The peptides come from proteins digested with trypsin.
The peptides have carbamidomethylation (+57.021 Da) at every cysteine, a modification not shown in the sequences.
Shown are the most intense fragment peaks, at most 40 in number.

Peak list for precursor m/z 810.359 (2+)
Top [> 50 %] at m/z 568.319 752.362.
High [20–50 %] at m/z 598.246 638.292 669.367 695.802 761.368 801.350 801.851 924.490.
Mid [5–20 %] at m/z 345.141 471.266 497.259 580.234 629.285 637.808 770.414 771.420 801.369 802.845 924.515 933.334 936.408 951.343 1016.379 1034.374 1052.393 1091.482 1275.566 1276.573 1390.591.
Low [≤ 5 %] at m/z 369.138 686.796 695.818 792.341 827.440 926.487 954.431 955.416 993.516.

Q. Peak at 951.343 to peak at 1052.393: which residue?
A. The gap amounts to 101.050; the matching residue is threonine (T) at residue mass 101.048.

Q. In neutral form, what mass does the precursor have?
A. It comes to 1618.703 Da, via (m/z − 1.00728) × 2.

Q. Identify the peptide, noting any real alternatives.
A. TQDPSS(ph)PGTTPPQAR (near certain)

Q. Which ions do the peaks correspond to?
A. 345.141 is b3, 471.266 is y4, 497.259 is y10-H3PO4²⁺, 568.319 is y5, 598.246 is b6-H3PO4, 629.285 is y12-H2O²⁺, 638.292 is y12²⁺, 669.367 is y6, 686.796 is y13-H2O²⁺, 695.802 is y13²⁺, 761.368 is precursor-H3PO4²⁺, 770.414 is y7, 801.350 is precursor-H2O²⁺, 801.851 is precursor-NH3²⁺, 827.440 is y8, 924.490 is y9, 933.334 is b9-H2O, 951.343 is b9, 993.516 is y10-H3PO4, 1034.374 is b10-H2O, 1052.393 is b10, 1091.482 is y10, 1275.566 is y12, 1276.573 is b13-H3PO4, 1390.591 is y13

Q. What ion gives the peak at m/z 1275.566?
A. Peak at m/z 1275.566, assigned y12: the last 12 residues (PSSPGTTPPQAR), charge 1+.

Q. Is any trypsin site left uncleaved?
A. No, none.

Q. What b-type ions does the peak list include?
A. b3, b9 and b10.

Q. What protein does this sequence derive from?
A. Chromatin assembly factor 1 subunit B (CHAF1B, Q13112), residues 424 to 438.